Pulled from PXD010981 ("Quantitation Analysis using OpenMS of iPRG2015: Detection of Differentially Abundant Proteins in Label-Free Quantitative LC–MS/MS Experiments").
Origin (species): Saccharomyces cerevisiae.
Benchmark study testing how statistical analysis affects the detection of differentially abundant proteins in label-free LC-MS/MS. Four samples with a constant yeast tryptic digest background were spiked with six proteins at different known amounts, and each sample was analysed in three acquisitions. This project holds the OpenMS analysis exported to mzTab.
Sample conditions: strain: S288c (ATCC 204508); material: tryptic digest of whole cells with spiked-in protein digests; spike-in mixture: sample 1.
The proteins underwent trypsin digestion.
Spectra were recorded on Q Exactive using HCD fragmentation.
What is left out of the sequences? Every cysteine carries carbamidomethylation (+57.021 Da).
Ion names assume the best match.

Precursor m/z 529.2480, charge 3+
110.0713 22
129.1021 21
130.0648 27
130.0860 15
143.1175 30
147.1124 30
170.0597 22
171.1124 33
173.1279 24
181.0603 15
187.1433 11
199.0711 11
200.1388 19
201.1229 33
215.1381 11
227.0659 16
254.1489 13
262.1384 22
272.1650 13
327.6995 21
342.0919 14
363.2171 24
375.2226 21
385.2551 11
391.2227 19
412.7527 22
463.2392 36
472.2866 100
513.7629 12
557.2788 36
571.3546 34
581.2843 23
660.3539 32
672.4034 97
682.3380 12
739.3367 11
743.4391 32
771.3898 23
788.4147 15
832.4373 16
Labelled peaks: y8²⁺ (463.24) | y10²⁺ (557.28) | y6 (660.35) | y1 (147.11) | y7-NH3 (771.39) | Imm-H (110.07) | y2 (262.14) | y1-H2O (129.10) | y3 (375.22) | b2-H2O (227.07) | y7 (788.41) | y1-NH3 (130.09) | b3-H2O (342.09) | y9²⁺ (513.76)
Sequence: EDDLSTHQGLDLDK (confident, 99%)
PTMs: none; Calculated mass: 1584.7267 Da; Error: -2.9 ppm; Intensity explained: 32%; Backbone bonds with an ion: 8 of 13; Protein: Rab GDP-dissociation inhibitor (GDI1, P39958); Location: 160-173; Species: Saccharomyces cerevisiae; Observed mass: 1584.722 Da